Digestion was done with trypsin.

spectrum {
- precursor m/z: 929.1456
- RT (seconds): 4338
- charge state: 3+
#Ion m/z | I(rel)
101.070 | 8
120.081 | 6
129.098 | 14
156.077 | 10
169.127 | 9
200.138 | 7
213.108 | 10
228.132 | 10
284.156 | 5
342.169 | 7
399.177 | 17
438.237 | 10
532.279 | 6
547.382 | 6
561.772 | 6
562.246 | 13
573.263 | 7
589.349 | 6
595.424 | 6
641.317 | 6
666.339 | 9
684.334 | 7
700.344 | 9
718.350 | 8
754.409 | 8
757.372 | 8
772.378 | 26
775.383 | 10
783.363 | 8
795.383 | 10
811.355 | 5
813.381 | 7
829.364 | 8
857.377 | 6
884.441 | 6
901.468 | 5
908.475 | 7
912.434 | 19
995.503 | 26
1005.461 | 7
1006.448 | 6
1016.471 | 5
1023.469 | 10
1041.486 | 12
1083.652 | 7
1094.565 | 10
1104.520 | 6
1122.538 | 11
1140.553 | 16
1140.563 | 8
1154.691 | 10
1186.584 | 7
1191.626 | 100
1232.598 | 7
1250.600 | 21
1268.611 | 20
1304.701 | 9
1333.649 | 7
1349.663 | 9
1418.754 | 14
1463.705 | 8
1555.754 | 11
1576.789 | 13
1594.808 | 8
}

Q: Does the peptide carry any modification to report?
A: Negative.

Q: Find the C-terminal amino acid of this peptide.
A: Lysine, i.e. K.

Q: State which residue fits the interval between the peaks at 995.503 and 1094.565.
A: The difference is 99.062, which corresponds to valine (V), residue mass 99.068.

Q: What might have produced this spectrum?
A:
1) QQAKPEEETVQVNLPVSLEDLFSGK - 99%

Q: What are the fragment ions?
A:
101.070,a1
120.081,Imm-F
200.138,internal AK
228.132,internal VQ
438.237,y4
561.772,b10-H2O++
641.317,internal PVSLED
666.339,y6
684.334,b12++
795.383,y7
908.475,y8
995.503,y9
1023.469,b9-H2O
1041.486,b9
1094.565,y10
1122.538,b10-H2O
1140.553,b10
1191.626,y11
1250.600,b11-H2O
1268.611,b11
1304.701,y12
1349.663,b12-H2O
1418.754,y13
1463.705,b13-H2O
1576.789,b14-H2O
1594.808,b14